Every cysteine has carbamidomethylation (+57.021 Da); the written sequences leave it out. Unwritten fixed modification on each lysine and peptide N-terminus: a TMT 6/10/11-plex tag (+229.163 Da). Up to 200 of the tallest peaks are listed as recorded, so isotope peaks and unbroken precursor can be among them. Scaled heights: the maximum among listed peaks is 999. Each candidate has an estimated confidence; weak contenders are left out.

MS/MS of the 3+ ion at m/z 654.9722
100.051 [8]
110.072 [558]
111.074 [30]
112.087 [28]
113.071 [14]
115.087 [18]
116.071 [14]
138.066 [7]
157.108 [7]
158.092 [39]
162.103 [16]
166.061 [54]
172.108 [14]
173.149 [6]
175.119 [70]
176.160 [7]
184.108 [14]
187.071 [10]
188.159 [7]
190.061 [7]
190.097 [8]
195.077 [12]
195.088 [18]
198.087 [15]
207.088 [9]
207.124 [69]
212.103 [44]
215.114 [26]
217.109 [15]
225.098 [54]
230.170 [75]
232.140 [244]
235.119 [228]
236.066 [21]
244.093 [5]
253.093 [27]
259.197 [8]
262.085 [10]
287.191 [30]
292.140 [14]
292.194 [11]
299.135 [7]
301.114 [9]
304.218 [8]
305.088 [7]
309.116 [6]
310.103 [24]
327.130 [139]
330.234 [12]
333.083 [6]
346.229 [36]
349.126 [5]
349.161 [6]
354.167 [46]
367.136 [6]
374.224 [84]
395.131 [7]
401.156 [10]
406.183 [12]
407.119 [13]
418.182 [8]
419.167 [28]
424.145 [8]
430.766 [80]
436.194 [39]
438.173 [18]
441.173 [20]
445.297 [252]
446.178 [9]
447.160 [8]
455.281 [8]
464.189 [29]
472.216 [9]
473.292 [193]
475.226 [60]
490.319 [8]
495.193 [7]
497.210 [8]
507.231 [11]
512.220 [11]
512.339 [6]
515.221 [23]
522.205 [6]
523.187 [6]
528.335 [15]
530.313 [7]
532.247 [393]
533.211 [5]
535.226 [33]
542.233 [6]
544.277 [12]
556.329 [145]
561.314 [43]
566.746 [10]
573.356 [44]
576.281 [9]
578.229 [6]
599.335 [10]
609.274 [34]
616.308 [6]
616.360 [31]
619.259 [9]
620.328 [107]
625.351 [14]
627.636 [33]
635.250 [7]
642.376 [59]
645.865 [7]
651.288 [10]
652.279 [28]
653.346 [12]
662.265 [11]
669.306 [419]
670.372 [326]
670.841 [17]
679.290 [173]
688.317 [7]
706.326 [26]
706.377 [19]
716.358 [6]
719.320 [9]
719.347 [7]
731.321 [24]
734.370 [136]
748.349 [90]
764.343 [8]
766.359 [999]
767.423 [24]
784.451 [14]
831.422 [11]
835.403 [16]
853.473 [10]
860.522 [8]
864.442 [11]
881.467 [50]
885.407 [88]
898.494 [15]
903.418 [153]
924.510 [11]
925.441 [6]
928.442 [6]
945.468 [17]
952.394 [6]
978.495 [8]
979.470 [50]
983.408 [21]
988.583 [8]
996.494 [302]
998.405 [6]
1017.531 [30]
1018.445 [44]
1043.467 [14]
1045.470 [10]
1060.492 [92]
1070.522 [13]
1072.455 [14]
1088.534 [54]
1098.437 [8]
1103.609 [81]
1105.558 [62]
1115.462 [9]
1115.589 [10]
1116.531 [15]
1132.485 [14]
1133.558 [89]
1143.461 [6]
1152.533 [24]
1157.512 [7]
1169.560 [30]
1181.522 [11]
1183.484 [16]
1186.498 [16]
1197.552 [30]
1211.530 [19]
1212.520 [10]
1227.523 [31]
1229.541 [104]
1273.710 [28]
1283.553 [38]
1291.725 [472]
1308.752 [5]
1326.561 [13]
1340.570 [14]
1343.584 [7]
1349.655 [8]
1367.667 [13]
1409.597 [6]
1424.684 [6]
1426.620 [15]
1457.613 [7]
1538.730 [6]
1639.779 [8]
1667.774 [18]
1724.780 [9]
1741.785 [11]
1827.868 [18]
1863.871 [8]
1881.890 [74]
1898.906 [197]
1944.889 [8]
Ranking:
  GSVM[Oxidation]NPNDHPHGGGEGR	near certain
Elemental formula: C76[13C]4H124N27[15N]O28S
Calculated mass: 1961.8965 Da
Precursor mass error: -0.9 ppm
Matched intensity: 69%
Bonds covered: 14 of 16
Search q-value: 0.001
Protein match: Large ribosomal subunit protein uL2 (rplB, P60431)
Location: 222-238
Identified fragments: {"110.072": "imm. H", "111.074": "imm. H iso1", "112.087": "imm. R-NH3", "157.108": "y_1-H2O+", "158.092": "y_1-NH3+", "175.119": "y_1+", "184.108": "int. NP-CO", "187.071": "int. GE", "195.088": "int. HG", "207.124": "int. HP-CO", "212.103": "int. NP", "215.114": "y_2-NH3+", "225.098": "int. DH-CO", "230.170": "tag ion", "232.140": "y_2+", "235.119": "int. HP", "244.093": "int. GGE", "253.093": "int. DH", "259.197": "a_1+", "262.085": "int. M[Oxidation]N", "287.191": "b_1+", "292.140": "int. PHG", "301.114": "int. GGGE", "327.130": "int. PND", "346.229": "a_2+", "349.161": "int. PHGG", "367.136": "int. NDH", "374.224": "b_2+", "406.183": "int. PHGGG", "441.173": "int. NPND", "445.297": "a_3+", "455.281": "b_3-H2O+", "464.189": "int. PNDH", "473.292": "b_3+", "475.226": "y_5+", "515.221": "y_6-NH3+", "532.247": "y_6+", "535.226": "int. PHGGGE", "556.329": "b_4-CH4SO+", "566.746": "y_11++", "620.328": "b_4+", "652.279": "y_7-NH3+", "669.306": "y_7+", "670.372": "b_5-CH4SO+", "706.377": "a_5+", "716.358": "b_5-H2O+", "734.370": "b_5+", "748.349": "y_8-H2O+", "766.359": "y_8+", "767.423": "b_6-CH4SO+", "831.422": "b_6+", "881.467": "b_7-CH4SO+", "885.407": "y_9-H2O+", "903.418": "y_9+", "928.442": "b_7-NH3+", "945.468": "b_7+", "996.494": "b_8-CH4SO+", "1018.445": "y_10+", "1043.467": "b_8-NH3+", "1060.492": "b_8+", "1115.462": "y_11-NH3+", "1132.485": "y_11+", "1133.558": "b_9-CH4SO+", "1169.560": "a_9+", "1197.552": "b_9+", "1211.530": "y_12-H2O+", "1229.541": "y_12+", "1326.561": "y_13-NH3+", "1343.584": "y_13+", "1367.667": "b_11-CH4SO+", "1424.684": "b_12-CH4SO+", "1426.620": "y_14-CH4SO+", "1538.730": "b_14-CH4SO+", "1667.774": "b_15-CH4SO+"}

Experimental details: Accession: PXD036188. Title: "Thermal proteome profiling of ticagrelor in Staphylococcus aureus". Taxonomy: Staphylococcus aureus. Experimental condition: tmt mix: ticagrelor doses and temperatures (2D thermal proteome profiling). Protease: trypsin. Acquisition was done on Q Exactive.